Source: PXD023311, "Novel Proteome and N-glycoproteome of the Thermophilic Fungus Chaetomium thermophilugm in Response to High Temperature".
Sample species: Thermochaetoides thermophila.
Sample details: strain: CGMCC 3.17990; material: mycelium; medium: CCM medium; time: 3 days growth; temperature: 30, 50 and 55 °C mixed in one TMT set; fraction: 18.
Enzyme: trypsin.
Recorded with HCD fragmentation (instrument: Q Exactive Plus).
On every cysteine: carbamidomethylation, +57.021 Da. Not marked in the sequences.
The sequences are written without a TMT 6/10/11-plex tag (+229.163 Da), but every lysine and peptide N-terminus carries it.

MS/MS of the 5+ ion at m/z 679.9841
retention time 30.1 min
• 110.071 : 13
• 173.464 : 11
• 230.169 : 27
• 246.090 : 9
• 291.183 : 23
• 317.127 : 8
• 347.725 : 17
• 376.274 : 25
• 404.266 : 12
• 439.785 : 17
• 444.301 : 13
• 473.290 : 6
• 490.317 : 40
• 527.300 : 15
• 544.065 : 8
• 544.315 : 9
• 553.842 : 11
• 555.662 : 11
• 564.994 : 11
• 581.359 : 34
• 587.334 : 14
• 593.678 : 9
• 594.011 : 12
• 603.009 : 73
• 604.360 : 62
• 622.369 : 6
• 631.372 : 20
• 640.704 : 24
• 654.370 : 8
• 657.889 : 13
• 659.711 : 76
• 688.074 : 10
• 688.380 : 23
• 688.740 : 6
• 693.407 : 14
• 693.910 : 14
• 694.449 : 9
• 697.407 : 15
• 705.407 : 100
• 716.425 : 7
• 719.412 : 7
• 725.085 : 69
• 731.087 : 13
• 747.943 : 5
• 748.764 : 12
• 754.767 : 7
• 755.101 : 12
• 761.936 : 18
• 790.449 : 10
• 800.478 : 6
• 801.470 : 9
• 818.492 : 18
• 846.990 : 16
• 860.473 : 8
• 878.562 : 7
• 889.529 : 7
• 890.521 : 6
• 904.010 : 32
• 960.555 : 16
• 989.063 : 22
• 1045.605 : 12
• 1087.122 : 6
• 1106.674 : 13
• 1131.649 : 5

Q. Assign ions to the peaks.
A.
- imm. H, 110.071
- whole tag, 230.169
- internal-MN, 246.090
- b3^2+, 291.183
- internal-AMN, 317.127
- b4^2+, 347.725
- y1, 376.274
- b5^2+, 404.266
- b6^2+, 439.785
- b2, 444.301
- y2-NH3, 473.290
- y2, 490.317
- b13^3+, 527.300
- b8^2+, 553.842
- b14^3+, 564.994
- b3, 581.359
- y3-NH3, 587.334
- b15^3+, 603.009
- y3, 604.360
- b9^2+, 622.369
- b16^3+, 640.704
- b10^2+, 657.889
- b17^3+, 659.711
- y4-NH3, 688.380
- b11^2+, 693.407
- b11^2+ isotope, 693.910
- b4, 694.449
- b18^3+, 697.407
- y4, 705.407
- b19^3+, 731.087
- b20^3+, 754.767
- b20^3+ isotope, 755.101
- b12^2+, 761.936
- b13^2+, 790.449
- y5-H2O, 800.478
- y5-NH3, 801.470
- y5, 818.492
- b14^2+, 846.990
- b6, 878.562
- y6, 889.529
- b15^2+, 904.010
- b16^2+, 960.555
- b17^2+, 989.063
- b18^2+, 1045.605
- b19-H2O^2+, 1087.122
- b8, 1106.674
- b20^2+, 1131.649

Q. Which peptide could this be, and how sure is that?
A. {"TIHILAIDHAAHGLNIGLTAMNALTNNK": "99%"}

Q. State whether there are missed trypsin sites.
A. Missed cleavages: none.

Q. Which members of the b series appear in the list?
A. b2, b3, b4, b5, b6, b8, b9, b10, b11, b12, b13, b14, b15, b16, b17, b18, b19 and b20.

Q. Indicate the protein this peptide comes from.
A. Uncharacterized protein (CTHT_0068470, G0SH28, Chaetomium thermophilum), residues 90 to 117.